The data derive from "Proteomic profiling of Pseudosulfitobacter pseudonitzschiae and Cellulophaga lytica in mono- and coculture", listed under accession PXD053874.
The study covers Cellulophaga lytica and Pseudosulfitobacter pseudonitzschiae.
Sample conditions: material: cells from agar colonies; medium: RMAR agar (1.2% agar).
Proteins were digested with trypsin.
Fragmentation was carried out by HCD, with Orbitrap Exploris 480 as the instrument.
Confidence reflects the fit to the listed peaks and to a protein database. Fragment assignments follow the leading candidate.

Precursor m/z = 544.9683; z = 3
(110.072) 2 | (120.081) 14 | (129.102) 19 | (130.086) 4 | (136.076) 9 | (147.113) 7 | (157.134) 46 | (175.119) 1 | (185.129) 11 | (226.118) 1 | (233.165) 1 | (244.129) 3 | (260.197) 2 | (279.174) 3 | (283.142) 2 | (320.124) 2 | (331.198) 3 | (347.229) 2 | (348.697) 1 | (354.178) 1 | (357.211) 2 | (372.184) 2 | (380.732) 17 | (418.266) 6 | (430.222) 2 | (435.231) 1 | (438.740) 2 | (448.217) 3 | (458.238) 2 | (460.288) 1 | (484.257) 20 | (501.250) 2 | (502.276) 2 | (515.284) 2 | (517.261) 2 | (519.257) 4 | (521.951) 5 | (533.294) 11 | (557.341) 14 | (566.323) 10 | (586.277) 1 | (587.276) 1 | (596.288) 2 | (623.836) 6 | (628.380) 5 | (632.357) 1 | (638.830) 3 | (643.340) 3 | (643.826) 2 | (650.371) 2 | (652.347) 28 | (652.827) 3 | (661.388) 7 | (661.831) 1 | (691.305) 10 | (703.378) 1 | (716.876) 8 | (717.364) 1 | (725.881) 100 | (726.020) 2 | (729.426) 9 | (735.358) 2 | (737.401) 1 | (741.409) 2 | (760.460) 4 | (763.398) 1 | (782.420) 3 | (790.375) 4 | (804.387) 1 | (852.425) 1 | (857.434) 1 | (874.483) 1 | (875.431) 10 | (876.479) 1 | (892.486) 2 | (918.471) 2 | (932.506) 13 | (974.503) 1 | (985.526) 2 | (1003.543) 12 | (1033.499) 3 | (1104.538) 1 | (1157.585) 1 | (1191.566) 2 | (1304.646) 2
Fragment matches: 175.119 -> y1; 460.288 -> y4; 557.341 -> y5; 279.174 -> y5 2+; 628.380 -> y6; 729.426 -> y7; 892.486 -> y8; 741.409 -> b6; 874.483 -> y8-H2O; 110.072 -> imm H; 120.081 -> imm F; 136.076 -> imm Y
Likeliest peptide: HKVTQFYTAPTAIR (90%)
PTMs: none
Molecular formula: C75H117N21O20
Calculated mass: 1631.8784 Da
Bonds covered: 6 of 13
Taxon: Cellulophaga lytica
Order not shown by the fragments: H1-F6, T11-I13
Looks chimeric with: AIFGDKAGDVKDASLK, 3+, precursor 545.63. Ions: 147.113 -> y1; 185.129 -> b2; 260.197 -> y2; 347.229 -> y3; 418.266 -> y4; 533.294 -> y5; 661.388 -> y6; 703.378 -> b7; 760.460 -> y7; 875.431 -> b9; 932.506 -> y9; 1003.543 -> y10